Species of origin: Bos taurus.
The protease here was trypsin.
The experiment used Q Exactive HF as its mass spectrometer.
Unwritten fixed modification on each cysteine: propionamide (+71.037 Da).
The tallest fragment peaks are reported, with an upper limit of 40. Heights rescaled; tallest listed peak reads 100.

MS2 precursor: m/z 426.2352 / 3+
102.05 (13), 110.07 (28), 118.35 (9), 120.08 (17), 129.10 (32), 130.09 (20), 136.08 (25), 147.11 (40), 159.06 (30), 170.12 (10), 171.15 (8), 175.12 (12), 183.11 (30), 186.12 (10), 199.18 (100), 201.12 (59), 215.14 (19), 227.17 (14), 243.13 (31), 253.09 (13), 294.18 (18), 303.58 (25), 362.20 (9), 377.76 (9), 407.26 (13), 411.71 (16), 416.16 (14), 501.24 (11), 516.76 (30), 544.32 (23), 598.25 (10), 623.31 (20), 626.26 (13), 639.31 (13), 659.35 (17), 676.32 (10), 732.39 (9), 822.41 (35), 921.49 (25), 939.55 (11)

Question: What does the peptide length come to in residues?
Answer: 10 residues long.

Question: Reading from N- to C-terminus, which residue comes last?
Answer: Residue: lysine (K).

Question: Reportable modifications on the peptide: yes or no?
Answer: No, nothing to report.

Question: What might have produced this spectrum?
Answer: LLEVYDHLFK
Conf.: confident, 99%
Close rivals: nothing close

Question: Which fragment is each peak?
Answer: E immonium 102.05 | H immonium 110.07 | F immonium 120.08 | y1-H2O 129.10 | y1-NH3 130.09 | Y immonium 136.08 | y1 147.11 | a2 199.18 | internal LE-CO 215.14 | b2 227.17 | internal LE 243.13 | internal DH 253.09 | y2 294.18 | y3 407.26 | y6²⁺ 411.71 | internal YDH 416.16 | y8-H2O²⁺ 516.76 | y4 544.32 | y5 659.35 | y6 822.41 | y7 921.49

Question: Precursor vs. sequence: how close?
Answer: The calculated value is m/z 426.2361, and the resulting error is -2.0 ppm.

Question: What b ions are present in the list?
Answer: b2.

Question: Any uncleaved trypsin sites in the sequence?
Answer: No site was missed.